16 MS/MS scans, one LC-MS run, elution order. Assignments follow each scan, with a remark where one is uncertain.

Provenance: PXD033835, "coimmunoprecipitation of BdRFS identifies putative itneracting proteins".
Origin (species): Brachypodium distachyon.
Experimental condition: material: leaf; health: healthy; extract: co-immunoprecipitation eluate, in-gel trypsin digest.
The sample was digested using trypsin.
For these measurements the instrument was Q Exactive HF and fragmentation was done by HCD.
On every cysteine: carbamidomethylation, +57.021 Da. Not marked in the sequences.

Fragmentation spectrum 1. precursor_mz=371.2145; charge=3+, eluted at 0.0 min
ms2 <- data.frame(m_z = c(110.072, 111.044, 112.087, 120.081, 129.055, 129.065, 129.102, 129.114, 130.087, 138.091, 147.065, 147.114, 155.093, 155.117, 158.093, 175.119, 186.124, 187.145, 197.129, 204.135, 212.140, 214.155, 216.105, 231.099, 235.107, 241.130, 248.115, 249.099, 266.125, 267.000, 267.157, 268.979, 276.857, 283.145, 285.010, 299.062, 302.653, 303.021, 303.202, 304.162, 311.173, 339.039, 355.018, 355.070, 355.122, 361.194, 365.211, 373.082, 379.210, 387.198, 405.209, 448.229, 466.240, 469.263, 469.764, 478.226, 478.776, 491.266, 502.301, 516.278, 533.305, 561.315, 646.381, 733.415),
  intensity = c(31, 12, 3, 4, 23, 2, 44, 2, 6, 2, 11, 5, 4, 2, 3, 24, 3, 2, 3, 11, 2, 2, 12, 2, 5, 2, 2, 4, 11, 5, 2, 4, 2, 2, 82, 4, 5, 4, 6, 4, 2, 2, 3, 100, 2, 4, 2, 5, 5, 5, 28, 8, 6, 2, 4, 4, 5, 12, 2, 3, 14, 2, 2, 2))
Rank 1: HQLSLKTER
P(correct): 99%
Other possibilities: none found
Fragment assignments: [(110.072, "imm(H)"), (112.087, "imm(R-NH3)"), (129.114, "imm(R)"), (158.093, "y_1-NH3"), (175.119, "y_1"), (248.115, "b_2-H2O"), (249.099, "b_2-NH3"), (266.125, "b_2"), (267.157, "y_4 2+"), (304.162, "y_2"), (361.194, "b_3-H2O"), (365.211, "precursor-H2O 3+"), (379.210, "b_3"), (387.198, "y_3-H2O"), (405.209, "y_3"), (448.229, "b_4-H2O"), (466.240, "b_4"), (469.263, "b_8 2+"), (478.776, "y_8-H2O 2+"), (516.278, "y_4-NH3"), (533.305, "y_4"), (561.315, "b_5-H2O"), (646.381, "y_5"), (733.415, "y_6")]

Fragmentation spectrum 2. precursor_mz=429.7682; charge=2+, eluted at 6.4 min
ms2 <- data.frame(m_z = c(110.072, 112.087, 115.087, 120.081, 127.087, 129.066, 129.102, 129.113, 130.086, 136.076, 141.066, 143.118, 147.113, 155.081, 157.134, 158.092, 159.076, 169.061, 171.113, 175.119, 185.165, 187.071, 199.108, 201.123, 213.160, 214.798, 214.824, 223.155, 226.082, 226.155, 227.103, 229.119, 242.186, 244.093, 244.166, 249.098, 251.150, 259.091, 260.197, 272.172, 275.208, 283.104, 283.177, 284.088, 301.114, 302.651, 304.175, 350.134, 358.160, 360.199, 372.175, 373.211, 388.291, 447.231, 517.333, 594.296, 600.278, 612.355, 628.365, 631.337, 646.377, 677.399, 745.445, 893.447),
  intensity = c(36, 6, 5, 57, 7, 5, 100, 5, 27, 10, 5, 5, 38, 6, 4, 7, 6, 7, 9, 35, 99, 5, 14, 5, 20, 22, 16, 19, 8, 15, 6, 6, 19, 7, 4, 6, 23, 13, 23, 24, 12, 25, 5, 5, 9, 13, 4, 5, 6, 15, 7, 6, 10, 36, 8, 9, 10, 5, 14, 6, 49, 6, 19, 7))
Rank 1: LVEELKK
P(correct): 99%
Other possibilities: none found
Fragment assignments: [(129.102, "y_1-H2O"), (130.086, "y_1-NH3"), (147.113, "y_1"), (185.165, "a_2"), (213.160, "b_2"), (275.208, "y_2"), (358.160, "internal-VEE"), (372.175, "internal-EEL"), (388.291, "y_3"), (517.333, "y_4"), (628.365, "y_5-H2O"), (646.377, "y_5"), (745.445, "y_6")]

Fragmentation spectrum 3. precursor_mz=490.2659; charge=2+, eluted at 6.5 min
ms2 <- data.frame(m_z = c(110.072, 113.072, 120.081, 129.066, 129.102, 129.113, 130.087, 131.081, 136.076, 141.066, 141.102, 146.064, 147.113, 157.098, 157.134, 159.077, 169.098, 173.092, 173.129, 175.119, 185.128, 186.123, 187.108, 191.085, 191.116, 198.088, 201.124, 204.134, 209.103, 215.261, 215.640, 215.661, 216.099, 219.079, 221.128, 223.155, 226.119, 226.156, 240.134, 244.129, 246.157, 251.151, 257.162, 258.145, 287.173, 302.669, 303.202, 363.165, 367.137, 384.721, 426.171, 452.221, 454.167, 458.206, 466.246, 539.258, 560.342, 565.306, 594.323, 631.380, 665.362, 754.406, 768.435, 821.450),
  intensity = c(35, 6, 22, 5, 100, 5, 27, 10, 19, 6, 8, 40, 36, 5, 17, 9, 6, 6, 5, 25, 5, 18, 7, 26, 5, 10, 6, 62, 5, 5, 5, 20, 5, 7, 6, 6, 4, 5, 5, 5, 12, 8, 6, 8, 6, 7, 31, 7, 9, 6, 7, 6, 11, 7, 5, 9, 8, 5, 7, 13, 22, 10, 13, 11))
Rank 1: ASGVAYQVGK
P(correct): 99%
Other possibilities: none found
Fragment assignments: [(129.102, "y_1-H2O"), (130.087, "y_1-NH3"), (131.081, "a_2"), (136.076, "imm(Y)"), (141.066, "b_2-H2O"), (147.113, "y_1"), (159.077, "b_2"), (186.123, "y_2-H2O"), (187.108, "y_2-NH3"), (198.088, "b_3-H2O"), (204.134, "y_2"), (216.099, "b_3"), (226.119, "internal-SGV-H2O"), (244.129, "internal-SGV"), (303.202, "y_3"), (363.165, "internal-AYQ"), (594.323, "y_5"), (665.362, "y_6"), (821.450, "y_8")]

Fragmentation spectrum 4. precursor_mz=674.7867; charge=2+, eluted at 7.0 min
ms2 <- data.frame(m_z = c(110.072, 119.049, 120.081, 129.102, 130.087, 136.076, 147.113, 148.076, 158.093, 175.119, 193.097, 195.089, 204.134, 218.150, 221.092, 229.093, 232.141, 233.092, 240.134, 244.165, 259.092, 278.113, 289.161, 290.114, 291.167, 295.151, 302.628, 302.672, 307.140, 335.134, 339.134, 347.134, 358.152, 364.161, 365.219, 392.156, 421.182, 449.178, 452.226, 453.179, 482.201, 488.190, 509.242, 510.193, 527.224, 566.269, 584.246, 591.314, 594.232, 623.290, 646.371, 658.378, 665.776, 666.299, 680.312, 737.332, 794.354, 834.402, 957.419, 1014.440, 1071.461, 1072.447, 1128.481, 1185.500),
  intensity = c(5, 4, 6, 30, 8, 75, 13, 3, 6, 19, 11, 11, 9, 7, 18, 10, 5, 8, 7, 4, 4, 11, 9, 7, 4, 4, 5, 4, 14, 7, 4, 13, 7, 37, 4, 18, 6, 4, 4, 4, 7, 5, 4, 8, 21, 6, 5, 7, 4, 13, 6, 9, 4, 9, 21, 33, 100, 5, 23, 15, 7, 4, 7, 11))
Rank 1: YGGGGYGGGGGGYGGR
P(correct): 99%
Other possibilities: none found
Fragment assignments: [(136.076, "imm(Y)"), (158.093, "y_1-NH3"), (175.119, "y_1"), (193.097, "a_2"), (221.092, "b_2"), (229.093, "internal-GGGG"), (232.141, "y_2"), (278.113, "b_3"), (289.161, "y_3"), (307.140, "a_4"), (335.134, "b_4"), (364.161, "a_5"), (392.156, "b_5"), (452.226, "y_4"), (509.242, "y_5"), (566.269, "y_6"), (594.232, "b_7-H2O"), (623.290, "y_7"), (665.776, "precursor-H2O 2+"), (680.312, "y_8"), (737.332, "y_9"), (794.354, "y_10"), (957.419, "y_11"), (1014.440, "y_12"), (1071.461, "y_13"), (1128.481, "y_14"), (1185.500, "y_15")]

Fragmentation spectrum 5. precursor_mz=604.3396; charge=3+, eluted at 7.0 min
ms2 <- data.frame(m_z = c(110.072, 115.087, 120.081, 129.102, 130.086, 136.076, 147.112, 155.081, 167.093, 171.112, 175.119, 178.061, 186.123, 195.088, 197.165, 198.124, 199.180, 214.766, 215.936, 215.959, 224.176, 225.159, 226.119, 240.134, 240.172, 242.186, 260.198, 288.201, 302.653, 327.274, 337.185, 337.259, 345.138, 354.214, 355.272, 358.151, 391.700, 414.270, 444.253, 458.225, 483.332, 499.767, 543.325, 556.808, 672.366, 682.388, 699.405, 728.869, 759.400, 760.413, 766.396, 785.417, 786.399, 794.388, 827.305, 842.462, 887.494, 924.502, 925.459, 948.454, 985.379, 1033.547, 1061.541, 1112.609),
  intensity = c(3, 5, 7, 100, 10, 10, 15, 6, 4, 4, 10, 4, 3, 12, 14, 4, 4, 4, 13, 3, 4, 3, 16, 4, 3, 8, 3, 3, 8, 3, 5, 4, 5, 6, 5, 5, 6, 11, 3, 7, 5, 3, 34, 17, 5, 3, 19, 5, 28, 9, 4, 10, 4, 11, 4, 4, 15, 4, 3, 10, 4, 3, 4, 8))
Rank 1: KLIGATDPQKSEPGTIR
P(correct): 99%
Other possibilities: none found
Fragment assignments: [(175.119, "y_1"), (186.123, "y_3-H2O 2+"), (224.176, "b_2-H2O"), (225.159, "b_2-NH3"), (242.186, "b_2"), (288.201, "y_2"), (327.274, "a_3"), (337.259, "b_3-H2O"), (345.138, "internal-GATD"), (354.214, "internal-PQK"), (355.272, "b_3"), (444.253, "y_8 2+"), (483.332, "b_5"), (499.767, "y_9-NH3 2+"), (543.325, "y_5"), (556.808, "y_10 2+"), (672.366, "y_6"), (682.388, "b_7-NH3"), (699.405, "b_7"), (728.869, "y_14 2+"), (759.400, "y_7"), (785.417, "y_15 2+"), (887.494, "y_8"), (924.502, "b_9"), (1112.609, "y_10")]

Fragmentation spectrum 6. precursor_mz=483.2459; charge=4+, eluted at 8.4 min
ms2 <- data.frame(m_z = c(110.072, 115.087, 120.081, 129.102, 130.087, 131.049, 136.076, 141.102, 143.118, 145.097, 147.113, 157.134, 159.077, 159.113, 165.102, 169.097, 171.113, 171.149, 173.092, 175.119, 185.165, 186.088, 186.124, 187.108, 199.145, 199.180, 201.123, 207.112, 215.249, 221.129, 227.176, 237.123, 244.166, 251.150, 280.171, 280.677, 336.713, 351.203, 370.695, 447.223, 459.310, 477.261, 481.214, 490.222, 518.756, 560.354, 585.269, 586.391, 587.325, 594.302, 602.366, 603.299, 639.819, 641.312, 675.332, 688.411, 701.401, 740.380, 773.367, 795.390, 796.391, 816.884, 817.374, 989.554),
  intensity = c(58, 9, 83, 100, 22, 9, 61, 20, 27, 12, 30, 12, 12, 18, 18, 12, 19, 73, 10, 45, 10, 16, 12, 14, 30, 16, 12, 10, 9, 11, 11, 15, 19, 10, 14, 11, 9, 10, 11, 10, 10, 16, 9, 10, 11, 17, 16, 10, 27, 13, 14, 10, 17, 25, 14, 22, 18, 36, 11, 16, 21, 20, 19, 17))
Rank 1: VVVSSCGHDGPFGATGVKR
P(correct): 90%
Other possibilities: none found
Fragment assignments: [(110.072, "imm(H)"), (120.081, "imm(F)"), (171.149, "a_2"), (175.119, "y_1"), (199.145, "b_2"), (280.677, "y_5 2+"), (459.310, "y_4"), (560.354, "y_5"), (688.411, "y_7"), (773.367, "y_15 2+"), (816.884, "y_16 2+"), (989.554, "y_10")]

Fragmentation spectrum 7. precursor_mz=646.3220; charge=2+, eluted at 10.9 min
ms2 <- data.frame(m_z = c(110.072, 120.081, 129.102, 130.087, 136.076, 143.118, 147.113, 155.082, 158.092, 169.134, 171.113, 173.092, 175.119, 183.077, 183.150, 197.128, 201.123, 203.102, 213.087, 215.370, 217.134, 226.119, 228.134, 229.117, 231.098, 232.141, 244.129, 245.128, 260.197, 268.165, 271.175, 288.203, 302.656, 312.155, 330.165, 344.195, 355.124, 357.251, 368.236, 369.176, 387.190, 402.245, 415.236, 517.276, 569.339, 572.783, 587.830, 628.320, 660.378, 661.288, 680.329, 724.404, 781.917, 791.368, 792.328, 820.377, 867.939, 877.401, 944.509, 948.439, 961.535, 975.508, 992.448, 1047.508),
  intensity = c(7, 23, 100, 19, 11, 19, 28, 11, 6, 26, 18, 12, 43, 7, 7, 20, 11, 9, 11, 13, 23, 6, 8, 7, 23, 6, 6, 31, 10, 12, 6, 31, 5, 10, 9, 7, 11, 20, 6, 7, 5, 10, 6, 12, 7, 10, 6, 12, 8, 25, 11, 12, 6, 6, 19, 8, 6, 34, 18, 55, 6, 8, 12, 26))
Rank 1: FPVAGSTDDVQR
P(correct): 99%
Other possibilities: none found
Fragment assignments: [(120.081, "imm(F)"), (158.092, "y_1-NH3"), (175.119, "y_1"), (217.134, "a_2"), (228.134, "internal-VAG"), (245.128, "b_2"), (268.165, "internal-PVA"), (344.195, "b_3"), (402.245, "y_3"), (415.236, "b_4"), (517.276, "y_4"), (572.783, "y_11 2+"), (820.377, "y_7"), (877.401, "y_8"), (948.439, "y_9"), (1047.508, "y_10")]

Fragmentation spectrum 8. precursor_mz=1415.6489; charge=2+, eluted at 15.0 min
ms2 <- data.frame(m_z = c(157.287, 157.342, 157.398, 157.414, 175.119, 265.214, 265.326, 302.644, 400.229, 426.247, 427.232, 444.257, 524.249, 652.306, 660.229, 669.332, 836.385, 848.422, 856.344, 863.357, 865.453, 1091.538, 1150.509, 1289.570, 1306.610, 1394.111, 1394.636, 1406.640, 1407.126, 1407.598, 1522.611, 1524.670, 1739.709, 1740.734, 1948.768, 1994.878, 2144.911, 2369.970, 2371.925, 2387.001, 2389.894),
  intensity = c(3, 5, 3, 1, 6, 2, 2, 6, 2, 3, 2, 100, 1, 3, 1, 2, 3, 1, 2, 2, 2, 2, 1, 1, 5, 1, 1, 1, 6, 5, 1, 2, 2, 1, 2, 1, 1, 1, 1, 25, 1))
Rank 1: GAQQGNLPVPEGCTDRNAENYDPTAR
P(correct): 90%
Other possibilities: none found
Fragment assignments: [(175.119, "y_1"), (426.247, "y_4-H2O"), (427.232, "y_4-NH3"), (444.257, "y_4"), (652.306, "b_7-NH3"), (660.229, "internal-PEGCTD"), (669.332, "b_7"), (836.385, "y_7"), (848.422, "b_9-NH3"), (865.453, "b_9"), (1091.538, "b_11"), (1150.509, "y_10"), (1289.570, "y_11-NH3"), (1306.610, "y_11"), (1406.640, "precursor-H2O 2+"), (1407.126, "precursor-NH3 2+"), (1524.670, "b_15"), (1739.709, "y_15"), (1994.878, "b_19"), (2144.911, "y_19-NH3"), (2369.970, "b_22-NH3"), (2387.001, "b_22")]

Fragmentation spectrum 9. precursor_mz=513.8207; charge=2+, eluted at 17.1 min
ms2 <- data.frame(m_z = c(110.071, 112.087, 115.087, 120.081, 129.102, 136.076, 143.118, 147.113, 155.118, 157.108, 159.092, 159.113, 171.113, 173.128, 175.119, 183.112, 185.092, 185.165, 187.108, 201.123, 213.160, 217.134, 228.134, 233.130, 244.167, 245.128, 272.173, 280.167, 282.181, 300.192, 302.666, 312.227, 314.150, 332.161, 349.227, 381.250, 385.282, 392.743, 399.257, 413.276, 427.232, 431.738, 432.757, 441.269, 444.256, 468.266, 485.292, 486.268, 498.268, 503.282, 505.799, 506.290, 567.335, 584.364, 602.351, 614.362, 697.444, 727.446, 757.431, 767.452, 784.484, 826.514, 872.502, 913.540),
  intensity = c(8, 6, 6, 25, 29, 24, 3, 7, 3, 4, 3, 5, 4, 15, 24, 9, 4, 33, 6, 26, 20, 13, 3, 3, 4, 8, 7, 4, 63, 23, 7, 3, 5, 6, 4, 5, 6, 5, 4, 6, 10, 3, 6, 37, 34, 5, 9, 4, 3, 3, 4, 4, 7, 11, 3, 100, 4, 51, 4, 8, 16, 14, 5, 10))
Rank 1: LSVIVAPTAR
P(correct): 99%
Other possibilities: none found
Fragment assignments: [(112.087, "imm(R-NH3)"), (143.118, "internal-VA-CO"), (157.108, "y_1-H2O"), (159.113, "internal-SV-CO"), (171.113, "internal-VA"), (173.128, "a_2"), (175.119, "y_1"), (183.112, "b_2-H2O"), (185.165, "internal-VI-CO"), (187.108, "internal-SV"), (201.123, "b_2"), (213.160, "internal-VI"), (282.181, "b_3-H2O"), (300.192, "b_3"), (312.227, "internal-VIV"), (381.250, "internal-IVAP"), (385.282, "a_4"), (399.257, "internal-SVIV"), (413.276, "b_4"), (427.232, "y_4-NH3"), (444.256, "y_4"), (498.268, "y_5-NH3"), (614.362, "y_6"), (727.446, "y_7"), (826.514, "y_8"), (913.540, "y_9")]

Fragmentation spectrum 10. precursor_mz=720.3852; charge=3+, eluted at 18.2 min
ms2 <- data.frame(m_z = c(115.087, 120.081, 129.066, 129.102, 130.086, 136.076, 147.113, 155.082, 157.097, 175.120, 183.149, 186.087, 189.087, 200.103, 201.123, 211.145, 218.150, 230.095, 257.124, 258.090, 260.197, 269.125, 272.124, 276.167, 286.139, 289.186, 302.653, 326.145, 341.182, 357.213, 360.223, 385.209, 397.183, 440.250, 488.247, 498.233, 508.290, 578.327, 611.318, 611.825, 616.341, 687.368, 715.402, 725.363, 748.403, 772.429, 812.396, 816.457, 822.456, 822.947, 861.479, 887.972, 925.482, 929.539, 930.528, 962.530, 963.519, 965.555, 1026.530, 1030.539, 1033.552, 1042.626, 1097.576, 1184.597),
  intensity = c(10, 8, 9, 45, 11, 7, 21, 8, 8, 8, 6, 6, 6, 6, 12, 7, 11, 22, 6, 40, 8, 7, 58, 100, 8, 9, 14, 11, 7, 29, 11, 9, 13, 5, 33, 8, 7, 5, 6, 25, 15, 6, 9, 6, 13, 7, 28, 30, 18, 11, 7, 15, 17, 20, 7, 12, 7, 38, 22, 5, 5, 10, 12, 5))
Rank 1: VGDIMTEENKLITVKPDTR
P(correct): 99%
Other possibilities: none found
Fragment assignments: [(129.102, "a_2"), (157.097, "b_2"), (175.120, "y_1"), (201.123, "internal-TV"), (272.124, "b_3"), (276.167, "y_2"), (286.139, "internal-GDI"), (341.182, "internal-KPD"), (357.213, "a_4"), (385.209, "b_4"), (440.250, "internal-VKPD"), (488.247, "y_4"), (498.233, "b_5-H2O"), (616.341, "y_5"), (816.457, "y_7"), (822.456, "y_14 2+"), (887.972, "y_15 2+"), (929.539, "y_8"), (1030.539, "y_18 2+"), (1042.626, "y_9")]

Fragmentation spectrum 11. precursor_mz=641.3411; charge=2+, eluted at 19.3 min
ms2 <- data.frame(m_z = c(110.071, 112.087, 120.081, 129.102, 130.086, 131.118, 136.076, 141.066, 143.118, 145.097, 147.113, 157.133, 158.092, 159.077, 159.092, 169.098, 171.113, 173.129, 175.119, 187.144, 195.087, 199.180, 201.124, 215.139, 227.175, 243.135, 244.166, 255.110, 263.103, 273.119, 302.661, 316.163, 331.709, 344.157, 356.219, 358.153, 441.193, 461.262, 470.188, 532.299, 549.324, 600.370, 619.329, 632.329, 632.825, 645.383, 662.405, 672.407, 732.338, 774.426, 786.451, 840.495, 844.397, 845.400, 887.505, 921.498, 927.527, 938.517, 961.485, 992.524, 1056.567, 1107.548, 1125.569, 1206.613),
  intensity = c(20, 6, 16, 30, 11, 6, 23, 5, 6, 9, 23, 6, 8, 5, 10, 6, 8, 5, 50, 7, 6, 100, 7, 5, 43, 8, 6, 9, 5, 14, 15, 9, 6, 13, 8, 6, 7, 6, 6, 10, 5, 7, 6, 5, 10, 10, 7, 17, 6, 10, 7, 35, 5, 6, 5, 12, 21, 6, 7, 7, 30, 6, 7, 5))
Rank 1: GTNAFELAFRR
P(correct): 99%
Other possibilities: none found
Fragment assignments: [(112.087, "imm(R-NH3)"), (120.081, "imm(F)"), (141.066, "b_2-H2O"), (158.092, "y_1-NH3"), (159.077, "b_2"), (175.119, "y_1"), (255.110, "b_3-H2O"), (273.119, "b_3"), (316.163, "a_4"), (331.709, "y_5 2+"), (344.157, "b_4"), (461.262, "y_3-NH3"), (532.299, "y_4-NH3"), (549.324, "y_4"), (632.329, "precursor-H2O 2+"), (632.825, "precursor-NH3 2+"), (645.383, "y_5-NH3"), (662.405, "y_5"), (774.426, "y_6-NH3"), (921.498, "y_7-NH3"), (938.517, "y_7"), (992.524, "y_8-NH3"), (1107.548, "b_10")]

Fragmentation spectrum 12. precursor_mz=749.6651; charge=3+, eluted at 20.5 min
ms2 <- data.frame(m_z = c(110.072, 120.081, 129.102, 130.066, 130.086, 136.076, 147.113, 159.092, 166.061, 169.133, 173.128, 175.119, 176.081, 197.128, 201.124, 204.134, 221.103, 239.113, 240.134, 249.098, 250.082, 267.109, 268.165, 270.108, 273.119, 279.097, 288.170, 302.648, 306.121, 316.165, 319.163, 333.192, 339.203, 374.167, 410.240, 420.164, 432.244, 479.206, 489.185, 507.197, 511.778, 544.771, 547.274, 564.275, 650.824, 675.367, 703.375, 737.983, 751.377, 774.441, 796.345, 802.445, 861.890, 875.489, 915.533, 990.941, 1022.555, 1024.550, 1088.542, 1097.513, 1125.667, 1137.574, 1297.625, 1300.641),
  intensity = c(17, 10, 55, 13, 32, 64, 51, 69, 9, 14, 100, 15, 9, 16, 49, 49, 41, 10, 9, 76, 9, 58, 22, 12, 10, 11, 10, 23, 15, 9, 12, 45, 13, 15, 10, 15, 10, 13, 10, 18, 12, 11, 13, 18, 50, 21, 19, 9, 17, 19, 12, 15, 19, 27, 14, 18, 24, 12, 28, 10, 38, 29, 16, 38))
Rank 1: EHGNSPGYYDGRYWTMWK
P(correct): 90%
Other possibilities: none found
Fragment assignments: [(110.072, "imm(H)"), (129.102, "y_1-H2O"), (130.086, "y_1-NH3"), (136.076, "imm(Y)"), (147.113, "y_1"), (159.092, "imm(W)"), (239.113, "a_2"), (249.098, "b_2-H2O"), (267.109, "b_2"), (306.121, "b_3-H2O"), (316.165, "y_2-NH3"), (333.192, "y_2"), (420.164, "b_4-H2O"), (507.197, "b_5-H2O"), (547.274, "y_4-H2O"), (564.275, "y_8 2+"), (861.890, "y_13 2+"), (990.941, "y_16 2+")]

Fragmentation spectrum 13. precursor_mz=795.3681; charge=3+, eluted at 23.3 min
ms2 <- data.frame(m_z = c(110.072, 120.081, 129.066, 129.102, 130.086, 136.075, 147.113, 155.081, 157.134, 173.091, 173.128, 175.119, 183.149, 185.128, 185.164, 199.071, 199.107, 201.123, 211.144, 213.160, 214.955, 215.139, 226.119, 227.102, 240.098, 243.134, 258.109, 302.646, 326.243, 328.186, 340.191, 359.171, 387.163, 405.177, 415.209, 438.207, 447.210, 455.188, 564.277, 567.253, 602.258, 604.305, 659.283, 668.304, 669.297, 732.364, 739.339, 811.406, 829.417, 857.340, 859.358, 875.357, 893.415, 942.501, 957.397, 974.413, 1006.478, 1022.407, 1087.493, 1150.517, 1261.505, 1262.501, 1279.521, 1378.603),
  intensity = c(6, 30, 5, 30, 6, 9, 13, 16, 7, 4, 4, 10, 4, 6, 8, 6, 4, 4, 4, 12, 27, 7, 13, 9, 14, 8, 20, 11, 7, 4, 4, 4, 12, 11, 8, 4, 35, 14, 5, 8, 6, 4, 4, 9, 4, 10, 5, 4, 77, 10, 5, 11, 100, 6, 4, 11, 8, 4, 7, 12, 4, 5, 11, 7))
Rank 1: EQFPGANDFGSEVIPGATSTGM(+15.99)R
P(correct): 90%
Other possibilities: none found
Fragment assignments: [(120.081, "imm(F)"), (175.119, "y_1"), (226.119, "internal-PGA"), (240.098, "b_2-H2O"), (258.109, "b_2"), (387.163, "b_3-H2O"), (405.177, "b_3"), (415.209, "y_9-CH4SO 2+"), (438.207, "y_9-H2O 2+"), (447.210, "y_9 2+"), (455.188, "internal-PGAND"), (567.253, "y_5"), (602.258, "internal-PGANDF"), (604.305, "y_6-CH4SO"), (668.304, "y_6"), (732.364, "y_8-CH4SO"), (739.339, "y_7"), (829.417, "y_9-CH4SO"), (859.358, "b_8"), (893.415, "y_9"), (942.501, "y_10-CH4SO"), (1261.505, "b_12-H2O"), (1262.501, "b_12-NH3"), (1279.521, "b_12"), (1378.603, "b_13")]

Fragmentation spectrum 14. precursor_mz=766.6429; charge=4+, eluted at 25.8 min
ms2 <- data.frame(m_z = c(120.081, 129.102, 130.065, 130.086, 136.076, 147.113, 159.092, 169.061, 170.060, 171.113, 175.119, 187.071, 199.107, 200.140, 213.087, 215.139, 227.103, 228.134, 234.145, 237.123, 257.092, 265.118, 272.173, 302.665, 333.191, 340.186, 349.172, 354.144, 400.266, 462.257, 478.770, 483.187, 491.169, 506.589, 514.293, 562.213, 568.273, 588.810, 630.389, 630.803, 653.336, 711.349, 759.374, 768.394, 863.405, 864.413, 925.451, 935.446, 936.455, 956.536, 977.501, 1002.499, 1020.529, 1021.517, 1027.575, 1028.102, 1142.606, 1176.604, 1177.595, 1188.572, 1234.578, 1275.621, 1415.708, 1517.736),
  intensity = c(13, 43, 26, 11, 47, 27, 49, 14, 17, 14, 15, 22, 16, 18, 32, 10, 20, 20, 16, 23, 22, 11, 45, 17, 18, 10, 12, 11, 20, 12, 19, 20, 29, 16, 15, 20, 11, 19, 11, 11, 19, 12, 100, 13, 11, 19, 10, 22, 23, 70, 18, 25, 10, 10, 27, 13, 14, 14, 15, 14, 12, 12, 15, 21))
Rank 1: EGAPTAVSHGLWLNIPDYDAPTQMVKPR
P(correct): 90%
Other possibilities: none found
Fragment assignments: [(136.076, "imm(Y)"), (159.092, "imm(W)"), (169.061, "b_2-H2O"), (171.113, "internal-AV"), (175.119, "y_1"), (187.071, "b_2"), (199.107, "internal-PT"), (200.140, "internal-LN-CO"), (213.087, "internal-PD"), (228.134, "internal-LN"), (272.173, "y_2"), (400.266, "y_3"), (478.770, "y_8 2+"), (506.589, "y_13 3+"), (514.293, "y_9 2+"), (562.213, "internal-PDYDA"), (653.336, "y_11 2+"), (759.374, "y_13 2+"), (864.413, "y_15-NH3 2+"), (956.536, "y_8"), (1002.499, "b_11-H2O"), (1020.529, "b_11"), (1027.575, "y_9"), (1142.606, "y_10"), (1188.572, "b_12-H2O"), (1415.708, "b_14-H2O"), (1517.736, "y_13")]

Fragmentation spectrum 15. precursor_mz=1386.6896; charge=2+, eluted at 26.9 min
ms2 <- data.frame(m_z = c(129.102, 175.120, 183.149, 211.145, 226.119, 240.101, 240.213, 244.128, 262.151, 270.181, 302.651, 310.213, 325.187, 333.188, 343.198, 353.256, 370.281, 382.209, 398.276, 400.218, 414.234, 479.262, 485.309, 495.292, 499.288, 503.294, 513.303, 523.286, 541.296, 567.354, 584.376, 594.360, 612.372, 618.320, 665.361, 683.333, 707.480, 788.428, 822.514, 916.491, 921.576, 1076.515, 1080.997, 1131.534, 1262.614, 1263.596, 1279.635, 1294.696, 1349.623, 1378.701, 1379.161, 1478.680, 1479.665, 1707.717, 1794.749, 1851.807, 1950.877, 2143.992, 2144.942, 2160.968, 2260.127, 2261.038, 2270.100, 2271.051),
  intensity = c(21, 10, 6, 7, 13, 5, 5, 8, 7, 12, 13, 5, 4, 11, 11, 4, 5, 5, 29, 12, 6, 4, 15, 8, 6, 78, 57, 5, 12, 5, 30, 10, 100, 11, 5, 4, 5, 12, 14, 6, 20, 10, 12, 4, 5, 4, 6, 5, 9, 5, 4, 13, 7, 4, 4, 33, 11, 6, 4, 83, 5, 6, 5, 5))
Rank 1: VDKGLVPLVGSNDESWCQGLDGLASR
P(correct): 99%
Other possibilities: none found
Fragment assignments: [(175.120, "y_1"), (183.149, "internal-PL-CO"), (211.145, "internal-PL"), (244.128, "internal-DK"), (262.151, "y_2"), (270.181, "internal-GLV"), (310.213, "internal-LVP"), (325.187, "b_3-H2O"), (333.188, "y_3"), (343.198, "b_3"), (382.209, "b_4-H2O"), (398.276, "internal-KGLV"), (400.218, "b_4"), (414.234, "internal-DKGL"), (485.309, "a_5"), (495.292, "b_5-H2O"), (503.294, "y_5"), (513.303, "b_5"), (584.376, "a_6"), (594.360, "b_6-H2O"), (612.372, "b_6"), (618.320, "y_6"), (788.428, "y_8"), (822.514, "b_8"), (916.491, "y_9"), (921.576, "b_9"), (1076.515, "y_10"), (1080.997, "y_20 2+"), (1262.614, "y_11"), (1279.635, "y_24 2+"), (1294.696, "b_13"), (1349.623, "y_12"), (1478.680, "y_13"), (1707.717, "y_15"), (1794.749, "y_16"), (1851.807, "y_17"), (1950.877, "y_18"), (2143.992, "y_20-NH3"), (2160.968, "y_20"), (2270.100, "b_21")]

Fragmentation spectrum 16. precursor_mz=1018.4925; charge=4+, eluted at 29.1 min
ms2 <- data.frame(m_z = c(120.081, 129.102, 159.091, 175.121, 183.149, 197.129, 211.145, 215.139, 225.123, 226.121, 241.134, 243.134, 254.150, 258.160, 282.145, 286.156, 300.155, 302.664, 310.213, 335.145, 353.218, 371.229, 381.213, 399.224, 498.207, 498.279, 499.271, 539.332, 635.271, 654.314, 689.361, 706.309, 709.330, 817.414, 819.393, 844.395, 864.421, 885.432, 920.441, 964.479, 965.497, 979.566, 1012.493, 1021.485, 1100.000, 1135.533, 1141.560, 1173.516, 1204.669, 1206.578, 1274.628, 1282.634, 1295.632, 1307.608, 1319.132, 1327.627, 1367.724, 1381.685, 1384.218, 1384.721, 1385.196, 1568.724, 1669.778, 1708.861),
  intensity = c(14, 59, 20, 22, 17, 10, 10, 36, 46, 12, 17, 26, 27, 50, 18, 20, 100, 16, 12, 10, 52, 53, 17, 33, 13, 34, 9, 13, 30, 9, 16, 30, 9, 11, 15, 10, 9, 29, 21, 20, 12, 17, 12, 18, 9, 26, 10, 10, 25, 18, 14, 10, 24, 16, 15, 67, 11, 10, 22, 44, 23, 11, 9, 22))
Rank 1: AYGSNIGGYKNEGFVEVLAAQQSPDNPNWFQGTADAVR
P(correct): 60%
Other possibilities: none found
Fragment assignments: [(120.081, "imm(F)"), (159.091, "imm(W)"), (175.121, "y_1"), (689.361, "y_7"), (817.414, "y_8"), (844.395, "y_15 2+"), (964.479, "y_9"), (1012.493, "b_20-NH3 2+"), (1669.778, "b_16-NH3")]